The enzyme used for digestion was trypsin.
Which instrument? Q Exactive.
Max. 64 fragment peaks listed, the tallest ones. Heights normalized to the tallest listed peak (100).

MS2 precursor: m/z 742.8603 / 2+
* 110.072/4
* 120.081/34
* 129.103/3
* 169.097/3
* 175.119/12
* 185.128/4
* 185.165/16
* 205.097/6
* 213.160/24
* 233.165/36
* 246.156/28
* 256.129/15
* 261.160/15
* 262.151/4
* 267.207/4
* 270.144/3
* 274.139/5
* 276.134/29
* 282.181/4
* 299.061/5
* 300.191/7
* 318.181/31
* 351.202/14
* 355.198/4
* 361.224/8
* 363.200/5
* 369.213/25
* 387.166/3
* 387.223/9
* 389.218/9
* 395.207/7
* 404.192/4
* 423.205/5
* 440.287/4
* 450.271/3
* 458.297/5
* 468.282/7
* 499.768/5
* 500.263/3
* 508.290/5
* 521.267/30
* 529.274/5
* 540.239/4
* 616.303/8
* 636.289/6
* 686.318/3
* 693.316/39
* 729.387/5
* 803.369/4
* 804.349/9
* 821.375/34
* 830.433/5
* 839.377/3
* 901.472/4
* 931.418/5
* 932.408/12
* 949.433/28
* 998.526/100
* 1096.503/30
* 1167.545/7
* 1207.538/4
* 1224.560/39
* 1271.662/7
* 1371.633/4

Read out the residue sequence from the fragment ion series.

The precursor, m/z 742.8603 with charge state 2+, has neutral mass 1483.706 Da.

y-ion ladder, read starting at the C-terminus, from H2O plus a proton (19.018):
y1 175.119: +156.101 = R
y2 262.151: +87.032 = S
y3 363.200: +101.049 = T
y5 521.267: +158.067 = a gap that fits A + S, or G + T (order open)
y6 636.289: +115.022 = D
y7 693.316: +57.027 = G
y8 821.375: +128.059 = Q
y9 949.433: +128.058 = Q
y10 1096.503: +147.070 = F
y11 1167.545: +71.042 = A
y12 1224.560: +57.015 = G
y13 1371.633: +147.073 = F
Gap from the last y ion to MH+: 113.08 = L/I

b series, read from the N-terminus, beginning at a proton (1.007):
b2 261.160: +260.153 = a gap that fits F + L/I (order open)
b3 318.181: +57.021 = G
b4 389.218: +71.037 = A

Result: LFGAFQQGD[gap 158.067]TSR, incomplete where a mass is shown. L = Leu or Ile.

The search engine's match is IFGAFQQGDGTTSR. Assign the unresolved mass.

GT accounts for the 158.067 gap (calc. 158.069).
Its calculated mass is 1483.706 Da, and the precursor gives 1483.706.

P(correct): 0.99
Ion assignments:
- 175.119: y1 +R
- 262.151: y2 +S
- 363.200: y3 +T
- 521.267: y5 +GT
- 636.289: y6 +D
- 693.316: y7 +G
- 821.375: y8 +Q
- 949.433: y9 +Q
- 1096.503: y10 +F
- 1167.545: y11 +A
- 1224.560: y12 +G
- 1371.633: y13 +F
- 686.318: y13^2
- 261.160: b2 +IF
- 318.181: b3 +G
- 389.218: b4 +A
- 803.369: y8-H2O
- 804.349: y8-NH3
- 931.418: y9-H2O
- 932.408: y9-NH3
- 540.239: y10-NH3^2
- 1207.538: y12-NH3
- 233.165: a2
- 361.224: a4
- 205.097: internal FG
- 276.134: internal FQ
- 404.192: internal FQQ
- 423.205: internal FGAF
- 120.081: Imm-F
Probably mixed in: LVSSVPATISPADAR [z=2] - b2 213.160, y2 246.156, b3 300.191, b4 387.223, y5 529.274, y6 616.303, y7 729.387, y8 830.433, y9 901.472, y10 998.526, y13 1271.662